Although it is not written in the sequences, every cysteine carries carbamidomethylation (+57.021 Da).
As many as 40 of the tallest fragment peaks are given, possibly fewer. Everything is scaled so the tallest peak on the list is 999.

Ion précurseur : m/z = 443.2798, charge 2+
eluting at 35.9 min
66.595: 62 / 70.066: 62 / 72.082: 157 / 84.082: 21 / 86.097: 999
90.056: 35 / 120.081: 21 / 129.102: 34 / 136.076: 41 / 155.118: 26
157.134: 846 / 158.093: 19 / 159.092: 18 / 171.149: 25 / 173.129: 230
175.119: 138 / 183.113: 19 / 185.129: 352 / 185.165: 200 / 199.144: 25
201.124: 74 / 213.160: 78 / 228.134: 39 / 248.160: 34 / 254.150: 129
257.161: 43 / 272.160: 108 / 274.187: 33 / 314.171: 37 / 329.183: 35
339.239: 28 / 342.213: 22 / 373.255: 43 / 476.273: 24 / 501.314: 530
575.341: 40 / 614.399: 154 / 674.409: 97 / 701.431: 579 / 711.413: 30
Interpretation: ALSLGAVVR
Confidence: 0.99
Modified residues: none; Calculated monoisotopic mass: 884.5444 Da; Explained intensity: 84%; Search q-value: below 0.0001; Species: Myxococcus xanthus; Observed mass: 884.545 Da
Identified fragments:
72.082 immonium V
86.097 immonium L/I
157.134 a2
158.093 y1-NH3
171.149 VV-CO internal
173.129 LS-CO internal
175.119 y1
183.113 LS-H2O internal
185.129 b2
199.144 VV internal
201.124 LS internal
228.134 GAV internal
254.150 b3-H2O
257.161 y2-NH3
272.160 b3
274.187 y2
329.183 SLGA internal
342.213 y7-H2O++
373.255 y3
501.314 y5
614.399 y6
701.431 y7

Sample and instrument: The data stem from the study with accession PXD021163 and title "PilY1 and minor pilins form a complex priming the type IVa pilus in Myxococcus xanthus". The material is from Myxococcus xanthus DK 1622. Sample conditions: strain: DK1622 derivative. Proteolytic enzyme: trypsin. MS/MS acquired on Q Exactive.